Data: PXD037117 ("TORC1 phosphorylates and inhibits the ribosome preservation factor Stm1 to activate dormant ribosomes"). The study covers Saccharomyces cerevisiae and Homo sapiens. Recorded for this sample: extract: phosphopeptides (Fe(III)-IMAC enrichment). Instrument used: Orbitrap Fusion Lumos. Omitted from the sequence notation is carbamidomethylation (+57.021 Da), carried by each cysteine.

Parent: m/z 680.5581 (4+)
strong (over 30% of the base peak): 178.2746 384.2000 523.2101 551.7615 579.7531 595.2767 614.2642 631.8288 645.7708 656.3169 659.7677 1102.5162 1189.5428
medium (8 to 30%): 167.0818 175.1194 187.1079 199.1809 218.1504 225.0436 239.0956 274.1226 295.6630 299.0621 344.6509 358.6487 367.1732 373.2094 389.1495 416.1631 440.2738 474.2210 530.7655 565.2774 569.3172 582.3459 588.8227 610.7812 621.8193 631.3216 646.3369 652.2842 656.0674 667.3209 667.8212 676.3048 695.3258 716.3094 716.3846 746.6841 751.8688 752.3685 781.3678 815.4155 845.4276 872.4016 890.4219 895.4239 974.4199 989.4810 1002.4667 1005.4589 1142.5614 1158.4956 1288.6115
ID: RSAS[Phospho]PHDVDLCLVSPCEFEHRK
Estimated confidence: moderate, 70%
Lower-ranked matches: RS[Phospho]ASPHDVDLCLVSPCEFEHRK (very weak, 25%)
The fragments leave the site open.
Observed mass: 2718.203 Da
Fragment ions (best match): y3 = 440.27, y4 = 569.32, y5 = 716.38, y6 = 845.43, y7 = 1005.46, y8 = 1102.52, y8²⁺ = 551.76, y9 = 1189.54, y9²⁺ = 595.28, y10 = 1288.61, y12²⁺ = 781.37, y14²⁺ = 895.42, y16²⁺ = 1002.47, y18³⁺ = 746.68, b6²⁺ = 358.65, b7²⁺ = 416.16, b9²⁺ = 523.21, b10 = 1158.50, b10²⁺ = 579.75, b11²⁺ = 659.77, b4-H3PO4 = 384.20, b7-H3PO4²⁺ = 367.17, b9-H3PO4²⁺ = 474.22, b10-H3PO4²⁺ = 530.77, b11-H3PO4²⁺ = 610.78, b12-H3PO4²⁺ = 667.32, parent-H3PO4⁴⁺ = 656.07, parent-NH3⁴⁺ = 676.30, int. VS = 187.11, int. LC = 274.12, int. DLC = 389.15, parent-H3PO4⁴⁺ iso1 = 656.32, b12-H3PO4²⁺ iso1 = 667.82